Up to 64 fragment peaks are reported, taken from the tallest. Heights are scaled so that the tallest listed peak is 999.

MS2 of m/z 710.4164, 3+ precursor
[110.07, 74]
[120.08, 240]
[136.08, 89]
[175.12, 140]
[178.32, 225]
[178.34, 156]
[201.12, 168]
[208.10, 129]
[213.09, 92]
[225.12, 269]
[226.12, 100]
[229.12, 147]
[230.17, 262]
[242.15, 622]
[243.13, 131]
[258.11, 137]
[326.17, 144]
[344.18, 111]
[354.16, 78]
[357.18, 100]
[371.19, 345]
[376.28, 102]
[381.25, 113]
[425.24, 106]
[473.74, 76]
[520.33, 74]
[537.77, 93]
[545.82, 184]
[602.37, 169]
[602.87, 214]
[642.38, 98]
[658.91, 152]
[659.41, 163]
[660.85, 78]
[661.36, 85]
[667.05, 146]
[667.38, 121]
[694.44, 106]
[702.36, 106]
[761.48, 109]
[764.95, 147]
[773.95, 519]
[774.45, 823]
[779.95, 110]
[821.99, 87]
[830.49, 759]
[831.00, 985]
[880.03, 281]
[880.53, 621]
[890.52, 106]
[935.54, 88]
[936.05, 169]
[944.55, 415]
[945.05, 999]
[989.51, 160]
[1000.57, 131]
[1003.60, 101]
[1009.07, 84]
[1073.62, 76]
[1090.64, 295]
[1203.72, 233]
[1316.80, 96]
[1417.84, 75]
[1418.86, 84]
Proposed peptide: LQEVIETLLSLEK(tmt)QTR (99%)
Theoretical neutral mass: 2128.2306 Da
Precursor mass error: -1.5 ppm
Intensity explained: 66%
Cleavages seen: 12 of 15
Organism: Homo sapiens
Annotated peaks: y1 = 175.12, y4 = 761.48, y4 2+ = 381.25, y5 = 890.52, y6 = 1003.60, y7 = 1090.64, y7 2+ = 545.82, y8 = 1203.72, y8 2+ = 602.37, y9 = 1316.80, y9 2+ = 658.91, y10 = 1417.84, y11 2+ = 773.95, y12 2+ = 830.49, y13 2+ = 880.03, y14 2+ = 944.55, b2 = 242.15, b3 = 371.19, y7-NH3 = 1073.62, y11-H2O 2+ = 764.95, y14-H2O 2+ = 935.54, b2-NH3 = 225.12, b3-NH3 = 354.16, int LS = 201.12, int EV = 229.12, int IE = 243.13, int QE = 258.11, int IET-H2O = 326.17, int IET = 344.18, int QEV = 357.18, tag ion = 230.17, y8 2+ isotope = 602.87, y9 2+ isotope = 659.41, y11 2+ isotope = 774.45, y12 2+ isotope = 831.00, y14-H2O 2+ isotope = 936.05

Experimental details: Source species: Homo sapiens. Conditions of this sample: material: cultured cells. Digestion was done with trypsin. Precursors were fragmented using HCD; instrument: Orbitrap Fusion Lumos.